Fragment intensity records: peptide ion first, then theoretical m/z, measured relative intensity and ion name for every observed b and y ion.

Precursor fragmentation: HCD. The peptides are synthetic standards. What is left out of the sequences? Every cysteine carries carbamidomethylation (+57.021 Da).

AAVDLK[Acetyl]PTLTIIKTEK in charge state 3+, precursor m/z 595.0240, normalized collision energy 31
-----
- 143.081(26.0) b2
- 147.113(14.0) y1
- 242.150(7.0) b3
- 357.177(3.0) b4
- 377.203(8.0) y3
- 505.298(9.0) y4
- 572.353(46.0) y10++
- 618.382(11.0) y5
- 657.406(38.0) y11++
- 713.948(9.0) y12++
- 731.466(4.0) y6
- 771.461(17.0) y13++
- 832.514(19.0) y7
- 945.598(11.0) y8
- 1046.646(7.0) y9
- 1143.698(100.0) y10
-----

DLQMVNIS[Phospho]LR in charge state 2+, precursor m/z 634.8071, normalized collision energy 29
-----
- 175.119(16.0) y1
- 229.118(58.0) b2
- 288.203(26.0) y2
- 357.177(100.0) b3
- 455.201(28.0) y3
- 488.217(31.0) b4
- 587.286(9.0) b5
- 682.328(49.0) y5
- 781.397(49.0) y6
- 912.437(62.0) y7
- 1040.496(9.0) y8
-----

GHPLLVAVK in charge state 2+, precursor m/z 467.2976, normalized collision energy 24
-----
- 147.113(5.0) y1
- 195.088(82.0) b2
- 246.181(2.0) y2
- 317.218(3.0) y3
- 370.257(3.0) y7++
- 405.224(2.0) b4
- 416.287(3.0) y4
- 518.309(2.0) b5
- 529.371(4.0) y5
- 617.377(2.0) b6
- 642.455(2.0) y6
- 688.414(4.0) b7
- 739.508(100.0) y7
- 787.482(4.0) b8
-----

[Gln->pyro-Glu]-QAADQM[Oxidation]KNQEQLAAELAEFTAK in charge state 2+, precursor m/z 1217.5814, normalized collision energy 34
-----
- 147.113(42.0) y1
- 218.150(58.0) y2
- 254.114(10.0) b3
- 319.198(89.0) y3
- 369.140(66.0) b4
- 466.266(100.0) y4
- 497.199(67.0) b5
- 595.309(64.0) y5
- 636.270(30.0) b11++
- 644.234(40.0) b6
- 666.346(75.0) y6
- 692.812(47.0) b12++
- 728.330(26.0) b13++
- 763.849(9.0) b14++
- 779.430(44.0) y7
- 828.370(4.0) b15++
- 886.372(21.0) b8
- 895.968(11.0) y16++
- 908.472(35.0) y8
- 979.509(45.0) y9
- 1014.431(19.0) b9
- 1050.547(62.0) y10
- 1143.474(16.0) b10
- 1163.631(24.0) y11
- 1271.532(16.0) b11
- 1291.689(17.0) y12
- 1420.732(21.0) y13
- 1455.653(6.0) b13
- 1548.790(9.0) y14
- 1662.833(15.0) y15
- 1790.928(6.0) y16
-----

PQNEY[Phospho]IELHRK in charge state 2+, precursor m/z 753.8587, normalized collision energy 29
-----
- 147.113(10.0) y1
- 226.119(89.0) b2
- 303.214(15.0) y2
- 340.162(38.0) b3
- 440.273(41.0) y3
- 469.204(15.0) b4
- 553.357(30.0) y4
- 641.303(61.0) y9++
- 680.806(60.0) b10++
- 682.399(31.0) y5
- 712.234(26.0) b5
- 795.484(27.0) y6
- 825.318(10.0) b6
- 954.360(12.0) b7
- 1038.513(52.0) y7
- 1167.556(35.0) y8
- 1281.599(100.0) y9
-----

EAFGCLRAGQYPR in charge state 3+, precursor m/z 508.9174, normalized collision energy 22
-----
- 201.087(5.0) b2
- 272.172(2.0) y2
- 424.230(15.0) y7++
- 435.235(4.0) y3
- 480.772(30.0) y8++
- 560.788(25.0) y9++
- 563.294(3.0) y4
- 589.298(100.0) y10++
- 620.315(3.0) y5
- 662.833(45.0) y11++
- 691.352(4.0) y6
- 698.351(3.0) y12++
-----

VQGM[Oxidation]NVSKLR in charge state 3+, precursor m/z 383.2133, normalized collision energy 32
-----
- 175.119(24.0) y1
- 228.134(6.0) b2
- 252.169(3.0) y4++
- 285.156(2.0) b3
- 288.203(19.0) y2
- 301.703(2.0) y5++
- 358.724(8.0) y6++
- 416.298(18.0) y3
- 432.242(5.0) y7++
- 460.753(17.0) y8++
- 503.330(100.0) y4
- 524.782(2.0) y9++
- 546.234(1.0) b5
- 602.398(25.0) y5
- 716.441(37.0) y6
- 863.477(1.0) y7
- 920.498(2.0) y8
-----

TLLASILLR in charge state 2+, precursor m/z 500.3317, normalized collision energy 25
-----
- 175.119(2.0) y1
- 215.139(69.0) b2
- 288.203(4.0) y2
- 328.223(18.0) b3
- 393.266(7.0) y7++
- 399.260(5.0) b4
- 401.287(7.0) y3
- 449.808(1.0) y8++
- 514.371(6.0) y4
- 601.403(34.0) y5
- 672.440(58.0) y6
- 785.524(100.0) y7
- 898.608(1.0) y8
-----

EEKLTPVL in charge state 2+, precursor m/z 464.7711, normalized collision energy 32
-----
- 132.102(100.0) y1
- 231.170(12.0) y2
- 259.092(4.0) b2
- 301.163(1.0) b5++
- 328.223(17.0) y3
- 349.690(11.0) b6++
- 387.187(5.0) b3
- 399.224(2.0) b7++
- 429.271(2.0) y4
- 500.271(13.0) b4
- 601.319(33.0) b5
- 670.450(5.0) y6
- 698.372(7.0) b6
- 797.440(8.0) b7
-----

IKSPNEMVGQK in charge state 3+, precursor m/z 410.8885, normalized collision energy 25
-----
- 147.113(19.0) y1
- 216.134(11.0) y4++
- 242.186(7.0) b2
- 270.661(5.0) b5++
- 275.171(3.0) y2
- 281.655(4.0) y5++
- 329.218(5.0) b3
- 332.193(70.0) y3
- 335.182(11.0) b6++
- 400.702(5.0) b7++
- 431.261(100.0) y4
- 451.724(11.0) y8++
- 495.240(18.0) y9++
- 540.314(10.0) b5
- 559.287(85.0) y10++
- 562.302(56.0) y5
- 669.357(25.0) b6
- 691.344(17.0) y6
- 800.397(10.0) b7
- 805.387(5.0) y7
- 902.440(12.0) y8
- 989.472(7.0) y9
-----

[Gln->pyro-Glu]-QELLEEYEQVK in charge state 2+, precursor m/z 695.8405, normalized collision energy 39
-----
- 147.113(55.0) y1
- 241.082(49.0) b2
- 246.181(49.0) y2
- 333.676(3.0) y5++
- 354.166(100.0) b3
- 374.240(44.0) y3
- 467.250(27.0) b4
- 503.282(42.0) y4
- 596.293(5.0) b5
- 666.346(60.0) y5
- 795.388(62.0) y6
- 888.399(5.0) b7
- 924.431(67.0) y7
- 1037.515(14.0) y8
-----

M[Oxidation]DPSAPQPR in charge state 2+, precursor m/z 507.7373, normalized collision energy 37
-----
- 175.119(2.0) y1
- 249.145(3.0) y4++
- 263.070(21.0) b2
- 272.172(10.0) y2
- 360.122(3.0) b3
- 376.706(13.0) y7++
- 400.230(2.0) y3
- 497.283(47.0) y4
- 568.320(20.0) y5
- 655.352(39.0) y6
- 752.405(100.0) y7
- 867.432(4.0) y8
-----

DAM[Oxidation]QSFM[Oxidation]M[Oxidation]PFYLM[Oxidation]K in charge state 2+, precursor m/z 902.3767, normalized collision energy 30
-----
- 147.113(24.0) y1
- 187.071(16.0) b2
- 294.148(91.0) y2
- 334.107(74.0) b3
- 407.232(89.0) y3
- 462.165(19.0) b4
- 549.197(24.0) b5
- 554.747(2.0) y8++
- 570.296(53.0) y4
- 671.798(2.0) y10++
- 696.266(8.0) b6
- 717.364(7.0) y5
- 735.827(4.0) y11++
- 809.345(7.0) y12++
- 814.417(100.0) y6
- 843.301(15.0) b7
- 961.452(23.0) y7
- 990.337(11.0) b8
- 1108.488(20.0) y8
- 1255.556(17.0) y9
- 1342.588(24.0) y10
- 1397.521(3.0) b11
- 1470.647(3.0) y11
-----

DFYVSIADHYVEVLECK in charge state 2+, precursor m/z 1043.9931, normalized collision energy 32
-----
- 147.113(14.0) y1
- 263.103(86.0) b2
- 307.143(100.0) y2
- 426.166(93.0) b3
- 436.186(27.0) y3
- 525.234(24.0) b4
- 549.270(41.0) y4
- 588.790(5.0) y9++
- 612.266(15.0) b5
- 648.339(22.0) y5
- 681.822(8.0) y11++
- 720.328(3.0) b12++
- 738.364(7.0) y12++
- 777.381(26.0) y6
- 781.880(26.0) y13++
- 796.388(3.0) b7
- 831.414(15.0) y14++
- 876.450(22.0) y7
- 912.945(13.0) y15++
- 986.480(7.0) y16++
- 1039.513(29.0) y8
- 1048.473(18.0) b9
- 1176.572(28.0) y9
- 1211.537(19.0) b10
- 1291.599(24.0) y10
- 1310.605(13.0) b11
- 1362.636(47.0) y11
- 1439.648(35.0) b12
- 1475.720(17.0) y12
- 1538.716(23.0) b13
- 1562.752(42.0) y13
- 1651.800(10.0) b14
- 1661.820(9.0) y14
- 1780.843(11.0) b15
-----